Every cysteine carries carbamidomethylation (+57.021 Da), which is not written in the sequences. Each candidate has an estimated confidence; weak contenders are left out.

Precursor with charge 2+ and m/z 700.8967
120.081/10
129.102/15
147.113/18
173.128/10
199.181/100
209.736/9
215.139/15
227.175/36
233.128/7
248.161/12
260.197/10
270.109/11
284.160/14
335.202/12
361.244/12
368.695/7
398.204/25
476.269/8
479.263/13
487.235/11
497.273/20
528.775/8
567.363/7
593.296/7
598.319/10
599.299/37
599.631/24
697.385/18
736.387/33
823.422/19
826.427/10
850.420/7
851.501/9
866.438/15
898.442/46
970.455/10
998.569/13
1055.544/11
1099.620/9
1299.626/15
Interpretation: STLTFNGIGHIIK
Certainty: 90%
Lower-ranked matches: n/a
Mass error: -2.5 ppm | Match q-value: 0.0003 | From protein: Fe-S cluster assembly protein SufD (BSQ49_06980, A0A3Q8C9M6) | Protein's organism: Liquorilactobacillus hordei | Neutral mass: 1399.779 Da | Order not shown by the fragments: S1-L3, N6-I8, G9-I11
Assigned peaks: 120.081 (Imm-F); 129.102 (y1-H2O); 147.113 (y1); 260.197 (y2); 284.160 (b3-H2O); 567.363 (y5); 851.501 (y8); 998.569 (y9); 1099.620 (y10)

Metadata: The sample: organism: Liquorilactobacillus hordei; strain: TMW 1.1822; material: whole culture cells; treatment: none (single culture); time: 10 hour; medium: water kefir medium. Protein digestion was performed with trypsin. Measured on Q Exactive HF (HCD).